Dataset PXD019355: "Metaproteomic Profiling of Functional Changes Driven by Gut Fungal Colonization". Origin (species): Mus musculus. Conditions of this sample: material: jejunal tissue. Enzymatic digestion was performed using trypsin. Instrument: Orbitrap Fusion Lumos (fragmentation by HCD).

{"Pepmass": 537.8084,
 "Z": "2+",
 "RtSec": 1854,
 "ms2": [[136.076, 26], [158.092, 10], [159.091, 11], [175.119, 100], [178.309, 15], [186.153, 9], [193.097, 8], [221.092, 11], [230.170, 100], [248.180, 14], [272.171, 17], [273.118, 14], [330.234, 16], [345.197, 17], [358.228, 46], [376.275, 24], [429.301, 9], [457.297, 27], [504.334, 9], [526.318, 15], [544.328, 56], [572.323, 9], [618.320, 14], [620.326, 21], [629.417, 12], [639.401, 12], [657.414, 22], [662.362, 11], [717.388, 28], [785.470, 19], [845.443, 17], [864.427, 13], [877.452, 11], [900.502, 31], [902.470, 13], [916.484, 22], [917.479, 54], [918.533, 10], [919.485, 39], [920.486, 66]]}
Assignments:
* 175.119 = y1
* 618.320 = y5
* 717.388 = y6
* 358.228 = b1
* 457.297 = b2
* 544.328 = b3
* 657.414 = b4
* 785.470 = b5
* 900.502 = b6
* 158.092 = y1-NH3
* 273.118 = y2-NH3
* 526.318 = b3-H2O
* 639.401 = b4-H2O
* 330.234 = a1
* 429.301 = a2
* 629.417 = a4
* 230.170 = intact tag
First choice: [+229.1629]-QVSLQDR
Estimated confidence: 0.99
Could also be: n/a
Mods: a TMT 6/10/11-plex tag on the N-terminus
Elemental formula: C42[13C]4H80N13[15N]O15
Mass error: -0.9 ppm
Backbone bonds with an ion: 6 of 6
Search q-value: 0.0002
Taxon: Mus musculus
Peptide ends: one end was not made by the enzyme
Order taken from the database: none